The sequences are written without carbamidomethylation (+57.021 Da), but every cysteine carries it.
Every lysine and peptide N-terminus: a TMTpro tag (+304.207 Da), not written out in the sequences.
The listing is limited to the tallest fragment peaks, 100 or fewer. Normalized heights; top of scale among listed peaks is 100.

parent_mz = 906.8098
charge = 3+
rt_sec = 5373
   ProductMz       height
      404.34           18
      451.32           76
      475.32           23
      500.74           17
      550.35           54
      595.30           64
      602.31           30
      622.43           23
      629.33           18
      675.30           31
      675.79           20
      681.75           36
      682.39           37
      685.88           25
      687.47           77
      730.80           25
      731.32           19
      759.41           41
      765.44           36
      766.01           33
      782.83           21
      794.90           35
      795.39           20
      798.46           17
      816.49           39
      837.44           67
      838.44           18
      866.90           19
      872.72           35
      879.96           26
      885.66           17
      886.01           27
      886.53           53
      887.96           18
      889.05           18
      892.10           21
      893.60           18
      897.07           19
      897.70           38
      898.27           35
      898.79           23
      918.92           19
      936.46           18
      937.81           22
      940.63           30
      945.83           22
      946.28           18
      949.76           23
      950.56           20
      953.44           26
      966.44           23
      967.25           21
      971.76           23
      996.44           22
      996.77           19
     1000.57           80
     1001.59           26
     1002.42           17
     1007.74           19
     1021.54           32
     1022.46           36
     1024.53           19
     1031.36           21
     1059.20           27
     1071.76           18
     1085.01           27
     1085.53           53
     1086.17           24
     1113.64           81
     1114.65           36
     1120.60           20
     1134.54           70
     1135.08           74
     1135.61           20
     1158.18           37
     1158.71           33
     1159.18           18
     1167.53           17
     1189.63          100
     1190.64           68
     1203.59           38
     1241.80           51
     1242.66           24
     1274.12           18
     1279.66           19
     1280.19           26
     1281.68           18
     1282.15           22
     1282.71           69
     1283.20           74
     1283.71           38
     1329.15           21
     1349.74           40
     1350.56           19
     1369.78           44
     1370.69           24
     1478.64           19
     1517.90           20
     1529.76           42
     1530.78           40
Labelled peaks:
y1+ +K	451.32
y2+ +V	550.35
y3+ +H	687.47
y4+ +E	816.49
y7+ +PFE	1189.63
y7++	595.30
y8+ +C	1349.74
y8++	675.30
y16++	1158.18
b1+ +V	404.34
b2+ +A	475.32
b3+ +F	622.43
b5+ +SQ	837.44
b6+ +Y	1000.57
b7+ +L	1113.64
b8+ +Q	1241.80
b9+ +Q	1369.78
b10+ +C	1529.76
b10++	765.44
b15++	1085.01
b16++ +V	1134.54
y4-H2O+	798.46
b14-H2O++	1007.74
b5+ iso1	838.44
b6+ iso1	1001.59
b7+ iso1	1114.65
y7+ iso1	1190.64
b8+ iso1	1242.66
y8+ iso1	1350.56
b9+ iso1	1370.69
b10+ iso1	1530.78
Hits:
#1 VAFSQYLQQCPFEEHVK 99%
Modified residues: only the fixed ones
Molecular formula: C112[13C]14H190N26[15N]4O34S
Calculated mass: 2717.4133 Da
Cleavages seen: 13 of 16
Peptide ends: one end was not made by the enzyme
Order not shown by the fragments: S4-Q5, P11-E13

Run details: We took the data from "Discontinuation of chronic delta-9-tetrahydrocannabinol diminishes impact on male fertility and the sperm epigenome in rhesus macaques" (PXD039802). In terms of species, the sample is from Macaca mulatta. Experimental condition: run type: fraction series; material: seminal fluid; mixed conditions: pre-THC, moderate THC, heavy THC and post-discontinuation samples plus pooled reference. The sample was digested using trypsin. MS/MS acquired on Orbitrap Fusion. Fragment tolerance: 0.5 m/z.